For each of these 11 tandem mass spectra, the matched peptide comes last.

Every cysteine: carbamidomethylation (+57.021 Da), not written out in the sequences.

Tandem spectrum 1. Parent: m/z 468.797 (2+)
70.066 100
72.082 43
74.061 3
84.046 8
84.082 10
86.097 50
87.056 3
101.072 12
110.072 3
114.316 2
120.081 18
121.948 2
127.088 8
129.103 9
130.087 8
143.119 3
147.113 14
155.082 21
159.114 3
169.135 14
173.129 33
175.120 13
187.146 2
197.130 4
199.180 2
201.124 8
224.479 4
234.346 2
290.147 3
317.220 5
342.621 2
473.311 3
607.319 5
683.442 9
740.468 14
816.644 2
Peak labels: 147.113 y1; 317.220 y3; 473.311 y5; 683.442 y7; 740.468 y8; 197.130 b2; 129.103 y1-H2O; 130.087 y1-NH3; 169.135 a2; 127.088 internal PG-CO; 155.082 internal PG; 70.066 imm. P; 72.082 imm. V; 84.082 imm. K-NH3; 86.097 imm. L/I
Proposed sequence: VPGPLGVGIK (0.99)
Calculated monoisotopic mass: 935.5804 Da | Intensity explained: 70% | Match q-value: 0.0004

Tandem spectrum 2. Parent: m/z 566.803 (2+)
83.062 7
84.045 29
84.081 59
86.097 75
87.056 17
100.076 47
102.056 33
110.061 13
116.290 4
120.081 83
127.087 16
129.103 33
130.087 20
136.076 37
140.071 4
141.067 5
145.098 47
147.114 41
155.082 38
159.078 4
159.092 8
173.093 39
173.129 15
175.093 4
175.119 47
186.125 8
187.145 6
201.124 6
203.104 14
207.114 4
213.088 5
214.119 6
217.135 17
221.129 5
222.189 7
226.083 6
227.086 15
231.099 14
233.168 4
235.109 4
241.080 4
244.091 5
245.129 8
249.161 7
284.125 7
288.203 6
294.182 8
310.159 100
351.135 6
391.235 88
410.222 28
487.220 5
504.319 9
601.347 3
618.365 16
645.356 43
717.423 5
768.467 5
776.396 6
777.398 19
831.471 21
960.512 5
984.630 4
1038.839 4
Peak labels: 147.114 y1; 294.182 y2; 391.235 y3; 504.319 y4; 618.365 y5; 717.423 y6; 831.471 y7; 960.512 y8; 173.093 b2; 129.103 y1-H2O; 130.087 y1-NH3; 155.082 b2-H2O; 284.125 b3-H2O; 145.098 a2; 84.045 imm. E-H2O; 84.081 imm. K-NH3; 86.097 imm. L/I; 87.056 imm. N; 102.056 imm. E; 120.081 imm. F
Proposed sequence: ATENVNLPFK (0.99)
Calculated monoisotopic mass: 1131.5924 Da | Intensity explained: 53% | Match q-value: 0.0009

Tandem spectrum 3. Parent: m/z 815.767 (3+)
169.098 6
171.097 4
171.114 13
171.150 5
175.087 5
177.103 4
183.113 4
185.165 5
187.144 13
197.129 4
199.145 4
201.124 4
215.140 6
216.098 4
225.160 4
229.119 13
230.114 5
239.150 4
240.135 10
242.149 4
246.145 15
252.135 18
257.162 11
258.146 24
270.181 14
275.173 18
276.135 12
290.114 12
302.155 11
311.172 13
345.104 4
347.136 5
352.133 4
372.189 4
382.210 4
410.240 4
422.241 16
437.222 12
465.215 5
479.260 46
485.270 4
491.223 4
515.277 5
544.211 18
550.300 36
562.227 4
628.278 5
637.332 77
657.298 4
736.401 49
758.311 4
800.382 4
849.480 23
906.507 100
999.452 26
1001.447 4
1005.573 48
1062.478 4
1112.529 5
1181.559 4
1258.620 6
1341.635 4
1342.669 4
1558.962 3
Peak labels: 275.173 y2; 422.241 y3; 479.260 y4; 240.135 y4²⁺; 550.300 y5; 637.332 y6; 736.401 y7; 849.480 y8; 906.507 y9; 1005.573 y10; 171.114 b2; 302.155 b3; 465.215 b4; 628.278 b5; 999.452 b9; 1112.529 b10; 1341.635 b13; 257.162 y2-H2O; 258.146 y2-NH3; 1181.559 b11-H2O; 437.222 a4; 171.150 internal VV-CO; 183.113 internal LS-H2O; 199.145 internal VV; 201.124 internal LS; 216.098 internal SAG; 230.114 internal SAA; 242.149 internal QL; 270.181 internal AVV; 276.135 internal FQ; 352.133 internal GMY; 372.189 internal TAAQ
Proposed sequence: IGMYYTAAQLSAAVVGLVSAGFQK (0.99)
Calculated monoisotopic mass: 2444.2774 Da | Intensity explained: 74% | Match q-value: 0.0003

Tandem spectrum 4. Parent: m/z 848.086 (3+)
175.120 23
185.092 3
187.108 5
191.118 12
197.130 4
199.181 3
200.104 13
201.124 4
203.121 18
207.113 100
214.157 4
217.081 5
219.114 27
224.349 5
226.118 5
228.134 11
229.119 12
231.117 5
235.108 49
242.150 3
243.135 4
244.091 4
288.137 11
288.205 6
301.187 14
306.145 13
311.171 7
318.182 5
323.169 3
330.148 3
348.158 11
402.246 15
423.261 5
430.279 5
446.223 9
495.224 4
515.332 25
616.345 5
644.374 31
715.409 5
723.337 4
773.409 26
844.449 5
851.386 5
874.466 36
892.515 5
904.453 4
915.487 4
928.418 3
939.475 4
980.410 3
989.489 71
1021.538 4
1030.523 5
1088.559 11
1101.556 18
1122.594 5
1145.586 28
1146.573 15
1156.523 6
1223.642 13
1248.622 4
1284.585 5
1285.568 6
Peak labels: 175.120 y1; 288.205 y2; 402.246 y3; 515.332 y4; 644.374 y5; 773.409 y6; 874.466 y7; 989.489 y8; 1088.559 y9; 1145.586 y10; 235.108 b2; 306.145 b3; 928.418 b8; 1156.523 b10; 1284.585 b11; 288.137 b3-H2O; 207.113 a2; 191.118 internal FA-CO; 200.104 internal AQ; 201.124 internal ID-CO; 214.157 internal QL-CO; 217.081 internal DT; 219.114 internal FA; 228.134 internal IN; 229.119 internal ID; 242.150 internal QL; 243.135 internal LE; 244.091 internal DQ; 495.224 internal LEDH
Proposed sequence: SFAQLEDHIDQLGVDTEEINLR (0.99)
Calculated monoisotopic mass: 2541.2347 Da | Intensity explained: 71% | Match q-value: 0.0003

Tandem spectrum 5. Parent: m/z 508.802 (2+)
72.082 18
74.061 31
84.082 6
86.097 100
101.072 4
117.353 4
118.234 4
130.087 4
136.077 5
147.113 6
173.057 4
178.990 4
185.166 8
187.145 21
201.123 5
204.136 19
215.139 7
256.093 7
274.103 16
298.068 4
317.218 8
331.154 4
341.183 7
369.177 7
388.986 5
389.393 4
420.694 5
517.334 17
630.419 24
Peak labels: 147.113 y1; 204.136 y2; 317.218 y3; 517.334 y5; 630.419 y6; 173.057 b2; 274.103 b3; 130.087 y1-NH3; 256.093 b3-H2O; 369.177 b4-H2O; 187.145 internal TL-CO; 201.123 internal IS; 215.139 internal TL; 74.061 imm. T; 84.082 imm. K-NH3; 86.097 imm. L/I
Proposed sequence: GDTLISLIGK (0.99)
Calculated monoisotopic mass: 1015.5914 Da | Intensity explained: 79% | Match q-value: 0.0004

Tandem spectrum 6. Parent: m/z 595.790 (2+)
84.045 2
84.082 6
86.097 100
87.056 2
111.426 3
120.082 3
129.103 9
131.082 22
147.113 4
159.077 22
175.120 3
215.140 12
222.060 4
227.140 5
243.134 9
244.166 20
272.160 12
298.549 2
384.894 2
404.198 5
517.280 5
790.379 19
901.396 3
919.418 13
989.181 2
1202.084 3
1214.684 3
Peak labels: 147.113 y1; 244.166 y2; 404.198 y3; 517.280 y4; 790.379 y7; 919.418 y8; 159.077 b2; 272.160 b3; 129.103 y1-H2O; 227.140 y2-NH3; 131.082 a2; 215.140 internal LE-CO; 243.134 internal LE; 84.045 imm. E-H2O; 84.082 imm. K-NH3; 86.097 imm. L/I
Proposed sequence: SALEGTDICPK (0.99)
Calculated monoisotopic mass: 1189.5649 Da | Intensity explained: 89% | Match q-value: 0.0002

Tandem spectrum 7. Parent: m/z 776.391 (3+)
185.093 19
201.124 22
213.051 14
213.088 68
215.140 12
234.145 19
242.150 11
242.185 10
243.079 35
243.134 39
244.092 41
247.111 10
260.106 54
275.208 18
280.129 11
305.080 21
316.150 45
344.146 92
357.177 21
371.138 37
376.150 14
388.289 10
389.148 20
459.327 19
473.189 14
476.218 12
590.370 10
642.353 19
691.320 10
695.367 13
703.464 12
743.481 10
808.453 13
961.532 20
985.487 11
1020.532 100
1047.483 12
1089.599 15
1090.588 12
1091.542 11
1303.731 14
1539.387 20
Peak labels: 234.145 y2; 695.367 y7; 808.453 y8; 1020.532 y10; 476.218 b4; 691.320 b6; 1047.483 b9
Proposed sequence: M(ox)SQISQIQDLFPDLGSGFISK (0.90)
Calculated monoisotopic mass: 2326.1515 Da | Intensity explained: 18% | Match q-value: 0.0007

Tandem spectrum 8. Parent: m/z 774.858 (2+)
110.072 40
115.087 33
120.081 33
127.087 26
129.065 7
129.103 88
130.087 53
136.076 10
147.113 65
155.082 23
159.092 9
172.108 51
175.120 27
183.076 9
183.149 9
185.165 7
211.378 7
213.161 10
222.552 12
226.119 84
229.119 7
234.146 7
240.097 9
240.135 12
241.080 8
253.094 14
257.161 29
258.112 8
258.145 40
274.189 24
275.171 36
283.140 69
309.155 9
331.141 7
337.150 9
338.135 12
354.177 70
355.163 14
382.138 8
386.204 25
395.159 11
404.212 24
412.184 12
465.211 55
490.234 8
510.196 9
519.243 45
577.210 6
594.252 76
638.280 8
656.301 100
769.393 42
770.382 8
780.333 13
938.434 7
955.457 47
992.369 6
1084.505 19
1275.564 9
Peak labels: 147.113 y1; 275.171 y2; 404.212 y3; 519.243 y4; 656.301 y5; 769.393 y6; 955.457 y7; 1084.505 y8; 183.076 b2; 240.097 b3; 337.150 b4; 465.211 b5; 594.252 b6; 780.333 b7; 129.103 y1-H2O; 130.087 y1-NH3; 257.161 y2-H2O; 258.145 y2-NH3; 386.204 y3-H2O; 638.280 y5-H2O; 938.434 y7-NH3; 155.082 a2; 309.155 a4; 129.065 internal AG; 226.119 internal PQ; 253.094 internal HD; 283.140 internal GPQ; 354.177 internal AGPQ; 355.163 internal PQE; 382.138 internal HDE; 412.184 internal GPQE; 510.196 internal HDEQ; 110.072 imm. H; 159.092 imm. W
Proposed sequence: (pyro)-QAGPQEWIHDEQK (0.99)
Calculated monoisotopic mass: 1547.7005 Da | Intensity explained: 77% | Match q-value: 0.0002

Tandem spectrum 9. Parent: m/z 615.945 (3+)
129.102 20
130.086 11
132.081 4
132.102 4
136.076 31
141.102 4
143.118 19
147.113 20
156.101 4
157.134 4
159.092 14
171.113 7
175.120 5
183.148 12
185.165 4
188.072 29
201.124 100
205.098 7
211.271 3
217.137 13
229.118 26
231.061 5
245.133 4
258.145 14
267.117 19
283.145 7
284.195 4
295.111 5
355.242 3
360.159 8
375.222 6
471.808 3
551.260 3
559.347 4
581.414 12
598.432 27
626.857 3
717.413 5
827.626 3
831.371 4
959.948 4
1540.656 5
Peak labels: 147.113 y1; 375.222 y3; 559.347 y5; 717.413 y7; 229.118 b2; 360.159 b3; 129.102 y1-H2O; 130.086 y1-NH3; 258.145 y2-H2O; 201.124 a2; 217.137 internal IM-CO; 231.061 internal DD; 245.133 internal IM; 267.117 internal MY-CO; 284.195 internal ALV; 295.111 internal MY; 136.076 imm. Y
Proposed sequence: DIMYFNDDDGTALVEK (0.90)
Calculated monoisotopic mass: 1844.8138 Da | Intensity explained: 60% | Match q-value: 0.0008

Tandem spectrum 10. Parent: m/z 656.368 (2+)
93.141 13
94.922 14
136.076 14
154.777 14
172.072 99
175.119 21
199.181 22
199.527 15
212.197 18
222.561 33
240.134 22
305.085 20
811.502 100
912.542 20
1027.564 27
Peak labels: 175.119 y1; 811.502 y7; 912.542 y8; 1027.564 y9; 172.072 b2
Proposed sequence: GNIDTPLELAIR (0.90)
Calculated monoisotopic mass: 1310.7194 Da | Intensity explained: 59% | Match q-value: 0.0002

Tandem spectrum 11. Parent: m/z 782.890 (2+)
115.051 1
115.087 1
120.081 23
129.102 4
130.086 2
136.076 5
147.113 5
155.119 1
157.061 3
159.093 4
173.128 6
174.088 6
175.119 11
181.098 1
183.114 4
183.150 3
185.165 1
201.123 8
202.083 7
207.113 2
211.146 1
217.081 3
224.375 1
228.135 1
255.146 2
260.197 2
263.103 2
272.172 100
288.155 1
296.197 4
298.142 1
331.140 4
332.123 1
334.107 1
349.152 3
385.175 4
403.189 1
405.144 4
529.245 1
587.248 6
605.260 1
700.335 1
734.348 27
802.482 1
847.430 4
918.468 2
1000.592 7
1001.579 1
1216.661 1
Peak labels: 175.119 y1; 272.172 y2; 734.348 y6; 847.430 y7; 918.468 y8; 201.123 b2; 255.146 y2-NH3; 183.114 b2-H2O; 296.197 b3-H2O; 700.335 b7-H2O; 173.128 a2; 183.150 internal IP-CO; 211.146 internal IP; 288.155 internal SLS; 334.107 internal SDM; 405.144 internal SDMA; 136.076 imm. Y
Proposed sequence: LSLSDMAIPYSDPR (0.90)
Calculated monoisotopic mass: 1563.7603 Da | Intensity explained: 64% | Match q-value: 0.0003

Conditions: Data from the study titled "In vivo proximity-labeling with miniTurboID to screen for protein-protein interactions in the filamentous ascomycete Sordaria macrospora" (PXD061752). Sample source (organism): Sordaria macrospora. Mycelium grown 3 days in BMM, biotin pulse; lysis, Strep-Tactin affinity capture of biotinylated proteins, SDS-PAGE, in-gel trypsin digestion, C18 StageTips; nanoLC C18 on Q Exactive HF, data-dependent top10 HCD; MaxQuant LFQ. For digestion, trypsin was used. MS instrument: Q Exactive HF. Fragments with a clear isotope pattern were recalculated as singly charged ions.